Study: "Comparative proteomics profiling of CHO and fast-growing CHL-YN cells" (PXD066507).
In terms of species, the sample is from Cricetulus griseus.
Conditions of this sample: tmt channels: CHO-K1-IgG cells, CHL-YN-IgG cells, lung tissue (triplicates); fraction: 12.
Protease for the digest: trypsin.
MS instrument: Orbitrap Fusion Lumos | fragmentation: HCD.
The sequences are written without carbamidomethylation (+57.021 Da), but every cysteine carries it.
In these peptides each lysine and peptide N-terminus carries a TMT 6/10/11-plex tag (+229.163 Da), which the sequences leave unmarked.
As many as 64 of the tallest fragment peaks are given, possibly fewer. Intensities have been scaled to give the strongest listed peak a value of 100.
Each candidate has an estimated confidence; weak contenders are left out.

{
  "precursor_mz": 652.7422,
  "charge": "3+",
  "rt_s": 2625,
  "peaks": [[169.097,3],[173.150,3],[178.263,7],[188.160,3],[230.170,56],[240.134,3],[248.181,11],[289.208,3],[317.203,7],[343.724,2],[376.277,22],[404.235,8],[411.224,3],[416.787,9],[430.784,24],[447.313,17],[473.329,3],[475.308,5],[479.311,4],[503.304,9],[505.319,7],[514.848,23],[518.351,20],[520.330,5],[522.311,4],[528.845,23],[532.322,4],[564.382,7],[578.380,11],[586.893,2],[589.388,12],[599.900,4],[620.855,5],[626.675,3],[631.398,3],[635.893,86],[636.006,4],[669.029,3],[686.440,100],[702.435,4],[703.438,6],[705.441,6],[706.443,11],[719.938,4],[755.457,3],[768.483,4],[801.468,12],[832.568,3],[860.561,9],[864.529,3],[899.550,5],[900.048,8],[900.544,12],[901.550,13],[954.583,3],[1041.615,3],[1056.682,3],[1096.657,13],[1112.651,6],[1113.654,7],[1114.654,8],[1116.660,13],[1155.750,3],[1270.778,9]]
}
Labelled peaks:
376.277: y1
447.313: y2
518.351: y3
589.388: y4
686.440: y5
343.724: y5++
801.468: y6
900.544: y7
1096.657: y9
317.203: b1
404.235: b2
503.304: b3
860.561: b4
430.784: b4++
479.311: b5++
1056.682: b6
528.845: b6++
1155.750: b7
578.380: b7++
1270.778: b8
635.893: b8++
719.938: b10++
755.457: b11++
768.483: y11-NH3++
520.330: b6-NH3++
289.208: a1
475.308: a3
832.568: a4
169.097: internal PA
240.134: internal PAA
411.224: internal PVVD
230.170: intact tag
901.550: y7 M+1
Peptide matches: {"SSVKPVVDPAAAK": "99%"}
Mods: only the fixed ones; Molecular formula: C80[13C]12H157N18[15N]3O24; Bond coverage: 12 of 12; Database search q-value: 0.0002; Source protein: Anamorsin (Ciapin1, G3HIL4); Residues: 182-194; Protein's organism: Cricetulus griseus; Order not fixed by the main ion series: none